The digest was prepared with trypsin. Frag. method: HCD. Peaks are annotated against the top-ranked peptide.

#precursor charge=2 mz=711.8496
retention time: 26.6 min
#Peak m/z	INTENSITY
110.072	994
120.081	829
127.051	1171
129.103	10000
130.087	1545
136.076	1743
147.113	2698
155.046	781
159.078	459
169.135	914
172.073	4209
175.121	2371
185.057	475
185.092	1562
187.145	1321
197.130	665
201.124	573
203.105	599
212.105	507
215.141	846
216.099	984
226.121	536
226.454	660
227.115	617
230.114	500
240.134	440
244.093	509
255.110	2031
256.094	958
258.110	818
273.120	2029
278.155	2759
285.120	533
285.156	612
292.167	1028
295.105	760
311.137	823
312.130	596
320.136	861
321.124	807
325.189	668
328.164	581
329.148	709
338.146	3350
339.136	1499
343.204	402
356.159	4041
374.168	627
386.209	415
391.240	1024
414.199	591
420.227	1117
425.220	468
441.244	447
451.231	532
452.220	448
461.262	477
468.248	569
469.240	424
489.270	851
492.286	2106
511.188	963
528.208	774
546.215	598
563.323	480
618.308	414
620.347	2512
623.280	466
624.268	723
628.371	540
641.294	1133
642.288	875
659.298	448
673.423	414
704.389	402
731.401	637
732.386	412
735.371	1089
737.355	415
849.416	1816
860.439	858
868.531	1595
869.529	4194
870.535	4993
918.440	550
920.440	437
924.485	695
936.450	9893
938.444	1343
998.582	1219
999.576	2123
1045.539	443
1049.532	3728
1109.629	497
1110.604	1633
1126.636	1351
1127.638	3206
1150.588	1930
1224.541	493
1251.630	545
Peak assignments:
ion	m/z
y1+ +K	147.113
y2+ +M	278.155
y3+ +I	391.240
y4+ +T	492.286
y5+ +A	563.323
y6+ +G	620.347
y7+ +D	735.371
y8+ +N	849.416
y9+ +S	936.450
y10+ +I	1049.532
y11+ +T	1150.588
y12+ +T	1251.630
b2+ +GN	172.073
b3+ +T	273.120
b4+ +T	374.168
y1-H2O+	129.103
y1-NH3+	130.087
y9-H2O+	918.440
b2-NH3+	155.046
b3-H2O+	255.110
b3-NH3+	256.094
b4-H2O+	356.159
b5-H2O+	469.240
internal-GAT-H2O	212.105
internal-GAT	230.114
internal-DGA	244.093
Candidate: GNTTISNDGATIMK
Conf.: very high
Not ruled out: none close
PTMs: none
Molecular formula: C57H99N17O23S
Error: +1.8 ppm
Explained intensity: 45%
Bond coverage: 12 of 13
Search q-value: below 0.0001
Residues the ladder does not order: G1-N2